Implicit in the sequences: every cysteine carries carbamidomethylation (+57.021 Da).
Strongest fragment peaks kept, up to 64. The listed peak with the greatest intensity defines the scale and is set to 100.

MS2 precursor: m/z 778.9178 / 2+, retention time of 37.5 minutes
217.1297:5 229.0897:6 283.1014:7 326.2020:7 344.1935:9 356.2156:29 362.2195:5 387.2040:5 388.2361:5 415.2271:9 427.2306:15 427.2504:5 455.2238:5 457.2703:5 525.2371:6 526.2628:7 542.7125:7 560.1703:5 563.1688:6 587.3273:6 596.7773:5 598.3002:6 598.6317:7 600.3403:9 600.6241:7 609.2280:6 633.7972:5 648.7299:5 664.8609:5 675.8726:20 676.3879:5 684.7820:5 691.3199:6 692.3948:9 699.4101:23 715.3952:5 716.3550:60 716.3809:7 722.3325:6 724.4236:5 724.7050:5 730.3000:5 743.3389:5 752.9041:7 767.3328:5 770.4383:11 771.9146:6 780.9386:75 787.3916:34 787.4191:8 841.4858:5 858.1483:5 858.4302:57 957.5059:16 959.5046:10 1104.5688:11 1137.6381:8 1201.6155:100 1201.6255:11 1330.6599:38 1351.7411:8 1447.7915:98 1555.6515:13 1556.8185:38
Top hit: LIEPFVAAPAQASDK
Match confidence: near certain
PTMs: none; Chemical formula: C71H113N17O22; Calculated mass: 1555.8246 Da; Precursor error: -2.3 ppm; Intensity explained: 34%; Bond coverage: 8 of 14; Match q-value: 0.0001; From protein: TetR-family transcriptional regulator (CCNA_01608, A0A0H3C8I5); Location: 143-157; Order not shown by the fragments: P9-Q11, A12-K15
Ion assignments:
mz,ion
716.3550,y7
858.4302,y9
1330.6599,y13
787.3916,y8
356.2156,b3
699.4101,b6
957.5059,y10
770.4383,b7
1201.6255,y12
1104.5688,y11
600.3403,b5
1137.6381,b11
841.4858,b8
455.2238,internal PAQAS

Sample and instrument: The analysed material came from Caulobacter vibrioides NA1000. Digestion protease: trypsin. Instrument used: timsTOF Pro.